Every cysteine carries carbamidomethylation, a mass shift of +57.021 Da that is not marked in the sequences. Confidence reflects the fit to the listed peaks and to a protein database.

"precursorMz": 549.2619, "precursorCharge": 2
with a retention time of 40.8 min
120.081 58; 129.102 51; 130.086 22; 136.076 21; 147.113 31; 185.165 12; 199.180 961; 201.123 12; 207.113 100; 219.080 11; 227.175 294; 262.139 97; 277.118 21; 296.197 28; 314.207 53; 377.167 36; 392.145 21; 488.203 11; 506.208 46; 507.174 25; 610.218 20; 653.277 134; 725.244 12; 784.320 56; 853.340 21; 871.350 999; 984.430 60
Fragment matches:
  147.113 y1 +K
  262.139 y2 +D
  377.167 y3 +D
  506.208 y4 +E
  653.277 y5 +F
  784.320 y6 +M
  871.350 y7 +S
  984.430 y8 +I
  227.175 b2 +II
  314.207 b3 +S
  129.102 y1-H2O
  130.086 y1-NH3
  488.203 y4-H2O
  853.340 y7-H2O
  296.197 b3-H2O
  199.180 a2
  201.123 internal IS
  219.080 internal SM
  277.118 internal FE
  392.145 internal FED
  507.174 internal FEDD
  120.081 immonium F
Ranked matches:
#1 IISMFEDDK: 99%
Molecular formula: C48H76N10O17S
Calculated mass: 1096.5111 Da
Error: -1.7 ppm
Explained intensity: 95%
Organism: Homo sapiens
Observed mass: 1096.509 Da

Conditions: The sample under study is from Homo sapiens. Precursor fragmentation: HCD.